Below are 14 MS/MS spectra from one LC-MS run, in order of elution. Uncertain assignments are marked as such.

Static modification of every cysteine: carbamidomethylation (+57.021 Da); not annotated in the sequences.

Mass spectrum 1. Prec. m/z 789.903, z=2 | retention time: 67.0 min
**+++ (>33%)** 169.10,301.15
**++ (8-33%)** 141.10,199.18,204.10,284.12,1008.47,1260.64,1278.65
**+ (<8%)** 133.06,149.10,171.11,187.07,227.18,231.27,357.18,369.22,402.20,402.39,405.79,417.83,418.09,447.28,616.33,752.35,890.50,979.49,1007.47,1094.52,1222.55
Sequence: LLDGTYKVDTATPAN
Assignment confidence: high, 90%
Other candidates: none
Peak assignments:
301.15,y(3)+
169.10,internal PA
141.10,internal PA-CO
284.12,y(3)-NH3+
199.18,a(2)+
204.10,y(2)+
1260.64,b(12)-H2O+
1278.65,b(12)+
890.50,b(8)+
402.20,y(4)+
133.06,y(1)+
187.07,y(2)-NH3+
227.18,b(2)+

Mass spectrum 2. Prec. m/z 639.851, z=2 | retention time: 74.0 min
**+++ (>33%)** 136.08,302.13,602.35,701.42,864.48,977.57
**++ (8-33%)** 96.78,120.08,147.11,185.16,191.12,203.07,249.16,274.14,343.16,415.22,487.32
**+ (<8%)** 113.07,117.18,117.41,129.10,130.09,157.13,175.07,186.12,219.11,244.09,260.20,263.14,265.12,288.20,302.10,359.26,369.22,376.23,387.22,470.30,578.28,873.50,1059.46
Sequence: SDVIYVN[Deamidated]QVLK
Assignment confidence: very high, 99%
Other candidates: none
Peak assignments:
302.13,b(3)+
864.48,y(7)+
701.42,y(6)+
602.35,y(5)+
977.57,y(8)+
136.08,immonium Y
203.07,b(2)+
487.32,y(4)+
415.22,b(4)+
147.11,y(1)+
343.16,internal VN[Deamidated]Q
274.14,a(3)+
129.10,y(1)-H2O+
175.07,a(2)+
260.20,y(2)+
130.09,y(1)-NH3+
359.26,y(3)+
244.09,internal N[Deamidated]Q
387.22,a(4)+
470.30,y(4)-NH3+
376.23,internal VIY
263.14,internal YV

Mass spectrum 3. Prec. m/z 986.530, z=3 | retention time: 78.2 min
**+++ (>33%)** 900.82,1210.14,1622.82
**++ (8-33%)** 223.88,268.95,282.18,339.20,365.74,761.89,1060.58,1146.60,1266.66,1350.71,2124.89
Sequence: SVAPALGAGN[Deamidated]GVVLKPHEETPICGGTLIAK
Assignment confidence: very low, 30%
Other candidates: something else [moderate, 70%]
Peak assignments:
1210.14,y(24)++
900.82,y(27)+++
1622.82,y(15)+
1350.71,y(27)++
282.18,internal PAL
1266.66,y(25)++
339.20,internal VAPA

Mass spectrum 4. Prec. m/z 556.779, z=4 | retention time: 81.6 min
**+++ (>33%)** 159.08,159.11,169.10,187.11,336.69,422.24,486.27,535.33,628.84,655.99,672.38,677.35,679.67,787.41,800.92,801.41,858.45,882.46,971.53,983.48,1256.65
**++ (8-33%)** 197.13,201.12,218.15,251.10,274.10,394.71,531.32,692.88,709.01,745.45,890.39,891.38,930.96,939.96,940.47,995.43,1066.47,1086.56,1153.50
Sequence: VSASDYTDKGLDIADHIGFAK as its M+1 isotope
Assignment confidence: very high, 99%
Other candidates: none
Peak assignments:
159.11,a(2)+
159.08,internal SA
858.45,y(8)+
422.24,y(4)+
787.41,y(7)+
983.48,y(18)++
187.11,b(2)+
882.46,y(16)++
672.38,y(6)+
655.99,y(18)+++
535.33,y(5)+
800.92,y(15)++
486.27,y(9)++
336.69,y(6)++
971.53,y(9)+
1256.65,y(12)+
628.84,y(12)++
679.67,y(19)+++
169.10,b(2)-H2O+
939.96,y(17)++
1086.56,y(10)+
692.88,y(13)++
274.10,internal ASD
201.12,y(2)-NH3+
218.15,y(2)+
930.96,y(17)-H2O++

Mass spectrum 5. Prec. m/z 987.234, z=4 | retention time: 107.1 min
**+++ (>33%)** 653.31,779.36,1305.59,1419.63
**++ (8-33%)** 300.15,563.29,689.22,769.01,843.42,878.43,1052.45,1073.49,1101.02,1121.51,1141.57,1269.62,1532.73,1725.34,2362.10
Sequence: IGEVTDDLTEIKEGLTQDDQVILNPSDQVTDGMEVK as its M+1 isotope
Assignment confidence: high, 90%
Other candidates: none
Peak assignments:
1305.59,y(12)+
1419.63,y(13)+
653.31,y(12)++
779.36,y(7)+
1101.02,b(20)++
563.29,y(5)+
878.43,y(8)+
1121.51,y(10)+
843.42,b(8)+
1532.73,y(14)+
1073.49,b(10)+
1141.57,b(21)-H2O++
300.15,b(3)+

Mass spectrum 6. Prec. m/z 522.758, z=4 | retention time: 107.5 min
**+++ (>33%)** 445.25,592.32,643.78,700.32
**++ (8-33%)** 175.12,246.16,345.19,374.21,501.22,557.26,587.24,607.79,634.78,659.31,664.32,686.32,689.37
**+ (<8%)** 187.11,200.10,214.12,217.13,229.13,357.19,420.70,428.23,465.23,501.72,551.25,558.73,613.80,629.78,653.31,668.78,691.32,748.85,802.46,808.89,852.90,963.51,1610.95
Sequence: LGDVNVYTISADLPFAQAR, carrying a calcium ion in place of two protons (+37.947 Da) at an undetermined site
Assignment confidence: high, 90%
Other candidates: none
Peak assignments:
445.25,y(4)+
592.32,y(5)+
689.37,y(6)+
374.21,y(3)+
246.16,y(2)+
175.12,y(1)+
345.19,y(6)++
664.32,y(12)++
557.26,y(10)++
802.46,y(7)+
214.12,internal VN
229.13,y(2)-NH3+
357.19,y(3)-NH3+
428.23,y(4)-NH3+
613.80,y(11)++
200.10,internal AQ

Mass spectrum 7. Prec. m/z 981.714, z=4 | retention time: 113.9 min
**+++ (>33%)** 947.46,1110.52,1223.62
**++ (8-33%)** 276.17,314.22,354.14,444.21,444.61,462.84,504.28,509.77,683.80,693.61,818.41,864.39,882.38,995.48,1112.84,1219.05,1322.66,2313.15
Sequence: IHDEANTTIENQEEVASFLDSQEVIYEQWDITR as its M+1 isotope
Assignment confidence: high, 85%
Other candidates: something else [very low, 15%]
Peak assignments:
1110.52,y(8)+
947.46,y(7)+
1223.62,y(9)+
995.48,b(9)+
818.41,y(6)+
1322.66,y(10)+
444.21,internal LDSQ
504.28,y(4)+
882.38,b(8)+
864.39,b(8)-H2O+
276.17,y(2)+

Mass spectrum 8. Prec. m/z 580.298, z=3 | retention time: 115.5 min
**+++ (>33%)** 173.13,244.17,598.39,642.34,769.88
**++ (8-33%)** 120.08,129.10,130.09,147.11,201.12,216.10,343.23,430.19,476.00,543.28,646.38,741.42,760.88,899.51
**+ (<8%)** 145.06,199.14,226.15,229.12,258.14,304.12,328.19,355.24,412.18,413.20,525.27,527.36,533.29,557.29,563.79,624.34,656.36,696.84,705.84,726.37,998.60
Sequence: TVSPLDIDTIIASVEK, carrying a calcium ion in place of two protons (+37.947 Da) at an undetermined site
Assignment confidence: low, 40%
Other candidates: something else [low, 60%]
Peak assignments:
173.13,a(2)+
769.88,y(14)++
201.12,b(2)+
129.10,y(1)-H2O+
760.88,y(14)-H2O++
646.38,y(6)+
147.11,y(1)+
130.09,y(1)-NH3+
533.29,y(5)+
413.20,internal SPLD
258.14,y(2)-H2O+
726.37,y(13)++
563.79,y(10)++

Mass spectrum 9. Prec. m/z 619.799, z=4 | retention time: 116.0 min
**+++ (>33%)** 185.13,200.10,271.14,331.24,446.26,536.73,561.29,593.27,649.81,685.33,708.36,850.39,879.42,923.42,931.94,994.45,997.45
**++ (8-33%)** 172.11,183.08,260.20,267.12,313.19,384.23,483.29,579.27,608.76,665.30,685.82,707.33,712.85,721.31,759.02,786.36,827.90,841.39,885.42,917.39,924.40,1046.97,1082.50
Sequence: no confident match

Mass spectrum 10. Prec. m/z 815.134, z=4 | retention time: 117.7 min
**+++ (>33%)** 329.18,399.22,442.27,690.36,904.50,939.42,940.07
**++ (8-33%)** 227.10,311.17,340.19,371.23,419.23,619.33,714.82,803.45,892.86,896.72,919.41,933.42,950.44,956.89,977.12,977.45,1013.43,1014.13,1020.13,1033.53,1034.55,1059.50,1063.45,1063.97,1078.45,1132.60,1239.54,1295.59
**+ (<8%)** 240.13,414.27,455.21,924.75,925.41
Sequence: AKELPELDDEFAKDIDEEVETLAELTEK with a calcium ion in place of two protons (+37.947 Da) (unlocalised)
Assignment confidence: low, 40%
Other candidates: something else [low, 60%]
Peak assignments:
939.42,y(24)+++
690.36,y(6)+
442.27,b(4)+
329.18,b(3)+
904.50,y(8)+
227.10,internal PE
1033.53,y(9)+
977.45,y(17)-NH3++
803.45,y(7)+
311.17,b(3)-H2O+
1020.13,y(26)+++
371.23,internal KEL
1132.60,y(10)+
1063.45,b(18)++
1059.50,y(18)++
1295.59,y(22)++
714.82,y(12)++
619.33,y(5)+
950.44,y(16)++
340.19,internal ELP
977.12,y(25)+++
455.21,internal PELD
414.27,a(4)+

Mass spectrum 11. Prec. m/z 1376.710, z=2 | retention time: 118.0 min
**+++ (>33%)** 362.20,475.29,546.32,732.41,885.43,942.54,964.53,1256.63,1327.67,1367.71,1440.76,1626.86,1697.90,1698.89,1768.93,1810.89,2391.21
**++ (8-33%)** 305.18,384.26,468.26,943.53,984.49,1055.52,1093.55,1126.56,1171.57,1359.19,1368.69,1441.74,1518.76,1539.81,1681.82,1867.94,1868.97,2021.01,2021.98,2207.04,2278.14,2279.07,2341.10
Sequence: GLAGLSEEQVAASVIAYEPIWAIGTGK and a sodium ion in place of a proton (+21.982 Da), position not fixed by the fragments
Assignment confidence: high, 90%
Other candidates: none
Peak assignments:
1768.93,y(17)+
362.20,y(4)+
1810.89,b(18)+
1327.67,y(12)+
1367.71,p-H2O++
546.32,y(6)+
942.54,y(9)+
475.29,y(5)+
1697.90,y(16)+
1626.86,y(15)+
732.41,y(7)+
1440.76,y(13)+
1256.63,y(11)+
2391.21,b(23)+
885.43,b(9)+
2021.01,b(20)+
2278.14,b(22)+
305.18,y(3)+
984.49,b(10)+
1539.81,y(14)+
1093.55,y(10)+
1126.56,b(12)+
468.26,internal PIWA
1055.52,b(11)+

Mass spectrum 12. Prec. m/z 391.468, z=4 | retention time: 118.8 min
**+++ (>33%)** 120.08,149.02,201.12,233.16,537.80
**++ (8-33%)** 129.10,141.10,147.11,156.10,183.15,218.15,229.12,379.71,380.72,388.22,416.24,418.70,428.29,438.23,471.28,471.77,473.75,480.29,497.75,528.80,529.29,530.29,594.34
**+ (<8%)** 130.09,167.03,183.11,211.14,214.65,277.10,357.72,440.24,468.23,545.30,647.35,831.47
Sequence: none found

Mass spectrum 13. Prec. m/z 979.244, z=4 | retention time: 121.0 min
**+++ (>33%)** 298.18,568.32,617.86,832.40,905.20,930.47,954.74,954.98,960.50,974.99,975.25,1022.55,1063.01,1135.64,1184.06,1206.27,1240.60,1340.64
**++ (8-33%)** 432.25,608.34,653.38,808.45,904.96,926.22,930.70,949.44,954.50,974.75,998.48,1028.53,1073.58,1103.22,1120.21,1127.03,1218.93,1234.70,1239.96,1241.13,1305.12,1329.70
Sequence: VPTPNVSLVDLVAELNQEVTAEEVNAALKEAAEGDLK with a calcium ion in place of two protons (+37.947 Da) (unlocalised)
Assignment confidence: low, 40%
Other candidates: something else [low, 60%]
Peak assignments:
1022.55,b(10)+
1340.64,y(25)++
1184.06,y(22)++
974.99,p-NH3++++
975.25,p-NH3++++ 13C
1135.64,b(11)+
1240.60,y(23)++
905.20,y(34)++++ 13C
832.40,y(8)+
1206.27,y(34)+++
298.18,b(3)+
960.50,y(9)+
1063.01,y(20)++
904.96,y(34)++++
432.25,y(4)+
1073.58,y(10)+
808.45,b(8)+
1234.70,b(12)+
608.34,b(6)+
1329.70,y(13)+
1127.03,y(21)++
974.75,p-H2O++++
1305.12,y(24)++
1239.96,y(35)+++

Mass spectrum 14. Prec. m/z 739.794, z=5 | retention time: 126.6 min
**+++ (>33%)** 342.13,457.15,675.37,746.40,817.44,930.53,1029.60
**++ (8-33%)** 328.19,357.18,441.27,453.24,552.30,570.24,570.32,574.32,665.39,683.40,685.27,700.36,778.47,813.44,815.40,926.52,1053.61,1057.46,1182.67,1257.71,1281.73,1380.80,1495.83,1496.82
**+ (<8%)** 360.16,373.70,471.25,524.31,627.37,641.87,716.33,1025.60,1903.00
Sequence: EILDVIIKEEVVDPEDIDMLQDLVLAATNEALK as its M+1 isotope
Assignment confidence: high, 90%
Other candidates: none
Peak assignments:
817.44,y(8)+
746.40,y(7)+
342.13,internal DPE
930.53,y(9)+
675.37,y(6)+
457.15,internal DPED
1029.60,y(10)+
453.24,b(4)-H2O+
552.30,b(5)-H2O+
570.24,internal PEDID
683.40,b(6)+
1495.83,b(13)+
570.32,b(5)+
357.18,internal LQD
1380.80,b(12)+
665.39,b(6)-H2O+
778.47,b(7)-H2O+
1182.67,b(10)+
574.32,y(5)+
1281.73,b(11)+
1053.61,b(9)+
1257.71,y(12)+
328.19,internal LDV
441.27,internal ILDV
471.25,b(4)+
373.70,y(7)++

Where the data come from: Species listed for the study: Escherichia coli and Bacillus subtilis subsp. subtilis 6051-HGW. The sample: strain: ATCC 6051; material: cells; medium: Bacillus minimal medium with glucose; treatment: glucose-2-13C labeling; dose: 0% 13C2 glucose (natural abundance). The peptides come from proteins digested with trypsin. Instrument and fragmentation method: Q Exactive Plus, HCD.